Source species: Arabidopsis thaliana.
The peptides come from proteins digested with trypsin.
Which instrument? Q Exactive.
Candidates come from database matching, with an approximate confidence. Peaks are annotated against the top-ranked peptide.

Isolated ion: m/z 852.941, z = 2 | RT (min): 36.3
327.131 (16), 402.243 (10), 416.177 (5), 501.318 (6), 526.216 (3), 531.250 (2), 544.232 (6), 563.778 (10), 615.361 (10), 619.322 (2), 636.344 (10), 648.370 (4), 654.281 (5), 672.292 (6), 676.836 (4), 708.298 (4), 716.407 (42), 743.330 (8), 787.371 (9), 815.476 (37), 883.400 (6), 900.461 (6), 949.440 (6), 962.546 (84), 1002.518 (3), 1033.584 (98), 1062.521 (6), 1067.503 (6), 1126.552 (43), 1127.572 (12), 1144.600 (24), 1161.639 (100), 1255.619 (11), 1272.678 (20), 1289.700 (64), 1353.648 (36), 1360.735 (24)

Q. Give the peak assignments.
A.
| m/z | ion |
|---|---|
| 327.131 | b4-H2O |
| 402.243 | y3 |
| 416.177 | b5 |
| 501.318 | y4 |
| 544.232 | b6 |
| 615.361 | y5 |
| 636.344 | y11-H2O++ |
| 654.281 | b7-H2O |
| 672.292 | b7 |
| 716.407 | y6 |
| 743.330 | b8 |
| 815.476 | y7 |
| 962.546 | y8 |
| 1033.584 | y9 |
| 1144.600 | y10-NH3 |
| 1161.639 | y10 |
| 1272.678 | y11-NH3 |
| 1289.700 | y11 |
| 1360.735 | y12 |

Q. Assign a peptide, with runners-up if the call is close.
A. ADASAQQAFVTNVINR [very high]

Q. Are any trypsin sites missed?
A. Missed cleavages: none.